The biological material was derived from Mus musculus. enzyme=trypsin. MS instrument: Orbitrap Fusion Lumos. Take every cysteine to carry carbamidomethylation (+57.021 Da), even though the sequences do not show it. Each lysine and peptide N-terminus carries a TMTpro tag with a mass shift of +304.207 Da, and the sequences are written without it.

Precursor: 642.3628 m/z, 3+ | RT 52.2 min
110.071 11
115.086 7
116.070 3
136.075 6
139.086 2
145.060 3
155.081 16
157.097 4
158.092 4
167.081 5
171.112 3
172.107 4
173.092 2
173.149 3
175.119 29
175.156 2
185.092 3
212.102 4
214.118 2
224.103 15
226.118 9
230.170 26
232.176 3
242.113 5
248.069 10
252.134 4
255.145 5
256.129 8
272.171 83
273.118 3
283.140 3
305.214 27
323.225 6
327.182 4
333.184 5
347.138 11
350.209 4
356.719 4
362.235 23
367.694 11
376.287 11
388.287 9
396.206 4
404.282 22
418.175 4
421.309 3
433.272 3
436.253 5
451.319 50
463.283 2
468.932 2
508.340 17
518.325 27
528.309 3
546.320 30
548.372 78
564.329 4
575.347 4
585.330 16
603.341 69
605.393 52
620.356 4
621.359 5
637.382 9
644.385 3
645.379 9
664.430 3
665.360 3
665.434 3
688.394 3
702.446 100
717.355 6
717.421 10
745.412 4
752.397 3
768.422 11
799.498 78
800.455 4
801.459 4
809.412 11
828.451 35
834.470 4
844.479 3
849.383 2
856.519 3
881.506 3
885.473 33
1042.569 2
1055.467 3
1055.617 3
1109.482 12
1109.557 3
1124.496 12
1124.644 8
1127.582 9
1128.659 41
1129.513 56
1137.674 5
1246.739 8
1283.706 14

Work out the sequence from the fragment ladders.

The neutral mass is 1924.067 Da for the 3+ precursor at m/z 642.3628.

y ions, from the C-terminus, starting at water plus a proton (19.018):
y1 451.319: +432.301 = K(+304.21)
y2 548.372: +97.053 = P
y3 605.393: +57.021 = G
y4 702.446: +97.053 = P
y5 799.498: +97.052 = P
y6 856.519: +57.021 = G
Between the last y ion and the whole peptide (MH+): 1068.55 = residues not identified by this step

b series, N-terminal residue first, counted from a proton (1.007):
b1 362.235: +361.228 = G with the terminal +304.21
b3 546.320: +184.085 = tentatively P + S, order unknown
b4 603.341: +57.021 = G
b6 828.451: +225.110 = tentatively P + Q, order unknown
b7 885.473: +57.022 = G

The complement of y 856.519 lies 184.09 from b 885.473: tentatively P + S, order unknown

From these steps alone: G[184.085 Da]G[225.110 Da]G[184.09 Da]GPPGPK.

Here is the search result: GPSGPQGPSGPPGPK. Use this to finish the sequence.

184.085 = PS (calculated 184.085)
225.110 = PQ (calculated 225.111)
184.09 = PS (calculated 184.085)
Its calculated mass is 1924.066 Da, and the precursor gives 1924.067.

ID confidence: 0.99
Annotated peaks:
702.446: y4
799.498: y5
548.372: y2
603.341: b4
605.393: y3
451.319: y1
828.451: b6
885.473: b7
546.320: b3
518.325: a3
305.214: whole tag
362.235: b1
585.330: b4-H2O
155.081: int GP
224.103: int PSG-H2O
226.118: int PQ
167.081: int PS-H2O
242.113: int PSG
575.347: a4
252.134: int GPP
157.097: int PS-CO
800.455: a6
528.309: b3-H2O
185.092: int PS
856.519: y6
1109.557: b10-NH3
283.140: int GPQ
145.060: int SG